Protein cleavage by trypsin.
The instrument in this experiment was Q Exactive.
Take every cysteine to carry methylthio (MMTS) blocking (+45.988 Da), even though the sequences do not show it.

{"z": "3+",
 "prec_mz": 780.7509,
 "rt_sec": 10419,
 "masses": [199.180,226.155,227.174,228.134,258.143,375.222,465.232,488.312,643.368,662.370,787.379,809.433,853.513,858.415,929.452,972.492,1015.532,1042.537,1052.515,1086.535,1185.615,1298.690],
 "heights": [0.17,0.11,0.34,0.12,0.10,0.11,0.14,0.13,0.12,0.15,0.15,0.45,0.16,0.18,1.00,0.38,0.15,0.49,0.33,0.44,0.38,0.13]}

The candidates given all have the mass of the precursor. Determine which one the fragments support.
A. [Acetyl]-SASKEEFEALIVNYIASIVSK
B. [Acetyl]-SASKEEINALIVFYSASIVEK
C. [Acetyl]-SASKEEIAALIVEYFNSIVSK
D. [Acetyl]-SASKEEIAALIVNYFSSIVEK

D fits best. Matched b and y ions: 0 for A, 3 for B, 8 for C and 13 for D.

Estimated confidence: almost certain
What each peak is: 199.18 [internal LI-CO], 227.17 [internal LI], 258.14 [y2-H2O], 375.22 [y3], 465.23 [b9^2+], 488.31 [y4], 662.37 [y6], 787.38 [b7], 809.43 [y7], 858.42 [b8], 929.45 [b9], 972.49 [y8], 1042.54 [b10], 1086.54 [y9], 1185.62 [y10], 1298.69 [y11]